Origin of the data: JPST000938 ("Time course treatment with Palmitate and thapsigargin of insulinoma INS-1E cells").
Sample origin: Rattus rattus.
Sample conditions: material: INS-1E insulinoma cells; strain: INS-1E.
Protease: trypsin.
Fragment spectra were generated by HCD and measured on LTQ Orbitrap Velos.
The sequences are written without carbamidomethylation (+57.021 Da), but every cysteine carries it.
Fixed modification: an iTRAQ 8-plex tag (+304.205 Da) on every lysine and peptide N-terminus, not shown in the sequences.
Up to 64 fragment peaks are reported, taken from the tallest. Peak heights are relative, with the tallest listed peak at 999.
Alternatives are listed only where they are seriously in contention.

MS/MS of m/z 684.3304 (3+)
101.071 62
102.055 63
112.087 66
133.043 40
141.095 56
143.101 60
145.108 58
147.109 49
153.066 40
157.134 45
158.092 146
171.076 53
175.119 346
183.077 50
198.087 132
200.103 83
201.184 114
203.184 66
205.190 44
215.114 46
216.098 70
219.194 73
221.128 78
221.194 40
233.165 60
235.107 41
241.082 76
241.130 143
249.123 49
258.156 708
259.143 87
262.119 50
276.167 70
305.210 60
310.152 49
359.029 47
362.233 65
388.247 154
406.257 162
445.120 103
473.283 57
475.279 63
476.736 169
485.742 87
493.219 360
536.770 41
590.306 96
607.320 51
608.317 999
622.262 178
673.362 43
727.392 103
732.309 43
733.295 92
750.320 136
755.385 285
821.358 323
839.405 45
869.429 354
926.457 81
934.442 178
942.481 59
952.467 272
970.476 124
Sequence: TSDFNTFLAQEGCTR - confident
Modifications: only the fixed ones
Chemical formula: C80[13C]7H135N24[15N]O30S
Explained intensity: 74%
Bonds covered: 12 of 14
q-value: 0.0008
Precursor neutral mass: 2049.969 Da
Order not fixed by the main ion series: S2-D3, G12-C13
Marked peaks: y1+ (175.119), y2+ (276.167), y4+ (493.219), y5+ (622.262), y6+ (750.320), y7+ (821.358), y8+ (934.442), b1+ (406.257), b3+ (608.317), b4+ (755.385), b5+ (869.429), b6+ (970.476), y1-NH3+ (158.092), y2-H2O+ (258.156), y2-NH3+ (259.143), y6-H2O+ (732.309), y6-NH3+ (733.295), b2-H2O+ (475.279), b3-H2O+ (590.306), b6-H2O+ (952.467), a4+ (727.392), a6+ (942.481), int(NT-H2O) (198.087), int(AQ) (200.103), int(NT) (216.098), int(TF-CO) (221.128), int(TF) (249.123), int(FN) (262.119), Q immonium (101.071), E immonium (102.055), R-NH3 immonium (112.087), C(cam) immonium (133.043), intact tag (305.210)